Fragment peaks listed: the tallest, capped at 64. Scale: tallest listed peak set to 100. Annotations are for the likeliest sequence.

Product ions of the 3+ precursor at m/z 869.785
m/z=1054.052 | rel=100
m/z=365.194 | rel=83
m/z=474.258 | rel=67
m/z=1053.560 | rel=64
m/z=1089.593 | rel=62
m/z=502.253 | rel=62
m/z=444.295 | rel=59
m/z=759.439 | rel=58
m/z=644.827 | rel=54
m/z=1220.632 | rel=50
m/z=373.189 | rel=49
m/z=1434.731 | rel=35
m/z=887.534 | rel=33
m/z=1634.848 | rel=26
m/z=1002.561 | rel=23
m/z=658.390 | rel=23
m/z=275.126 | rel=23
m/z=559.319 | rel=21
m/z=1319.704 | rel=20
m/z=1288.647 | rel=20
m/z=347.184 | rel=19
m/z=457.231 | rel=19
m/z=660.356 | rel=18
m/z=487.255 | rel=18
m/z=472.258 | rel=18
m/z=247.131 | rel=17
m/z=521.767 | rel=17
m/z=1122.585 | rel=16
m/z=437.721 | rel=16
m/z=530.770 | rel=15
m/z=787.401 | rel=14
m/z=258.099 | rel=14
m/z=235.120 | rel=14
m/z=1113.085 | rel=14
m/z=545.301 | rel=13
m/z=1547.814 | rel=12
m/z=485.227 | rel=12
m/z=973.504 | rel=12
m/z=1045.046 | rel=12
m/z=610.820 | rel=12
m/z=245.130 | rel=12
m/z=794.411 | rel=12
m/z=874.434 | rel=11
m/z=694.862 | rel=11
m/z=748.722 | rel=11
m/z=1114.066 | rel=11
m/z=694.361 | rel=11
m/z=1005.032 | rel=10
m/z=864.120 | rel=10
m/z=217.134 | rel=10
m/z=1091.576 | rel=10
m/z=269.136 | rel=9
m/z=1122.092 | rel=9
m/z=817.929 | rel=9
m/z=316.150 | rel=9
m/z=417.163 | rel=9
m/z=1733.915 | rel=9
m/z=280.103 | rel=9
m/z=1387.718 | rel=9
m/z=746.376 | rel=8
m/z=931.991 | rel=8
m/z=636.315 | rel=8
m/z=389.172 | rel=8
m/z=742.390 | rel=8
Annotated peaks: 444.295 y_4; 559.319 y_5; 658.390 y_6; 759.439 y_7; 887.534 y_8; 1002.561 y_9; 1089.593 y_10; 545.301 y_10²⁺; 1220.632 y_11; 610.820 y_11²⁺; 1319.704 y_12; 660.356 y_12²⁺; 1434.731 y_13; 1547.814 y_14; 1634.848 y_15; 817.929 y_15²⁺; 1733.915 y_16; 1005.032 y_18²⁺; 1053.560 y_19²⁺; 1122.092 y_20²⁺; 365.194 b_3; 502.253 b_4; 746.376 b_6; 874.434 b_7; 437.721 b_7²⁺; 973.504 b_8; 487.255 b_8²⁺; 530.770 b_9²⁺; 1288.647 b_11; 644.827 b_11²⁺; 1387.718 b_12; 694.361 b_12²⁺; 1045.046 y_19-NH3²⁺; 1113.085 y_20-H2O²⁺; 347.184 b_3-H2O; 485.227 b_4-NH3; 521.767 b_9-H2O²⁺; 636.315 b_11-NH3²⁺; 474.258 a_4; 217.134 int PF-CO; 235.120 int HP; 245.130 int PF; 247.131 int HH-CO; 275.126 int HH; 316.150 int SID; 373.189 int PFQ; 389.172 int NHH; 472.258 int PFQV; 694.862 b_12²⁺ isotope; 1054.052 y_19²⁺ isotope; 1122.585 y_20²⁺ isotope
Top candidate: LNHHPFQVSIDVMSDKTVDAVVR - 0.99
Molecular formula: C114H183N33O35S
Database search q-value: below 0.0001
Measured neutral mass: 2606.333 Da
Residues the ladder does not order: L1-H3, A20-R23

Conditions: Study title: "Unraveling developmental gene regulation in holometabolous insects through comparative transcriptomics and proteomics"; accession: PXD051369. Taxonomy: Bombyx mori. Conditions of this sample: material: whole animal; time: pupa, day 3 post-pupation; stage: pupa. Proteins were proteolysed with trypsin. Fragmentation by HCD; spectra measured on Orbitrap Exploris 480.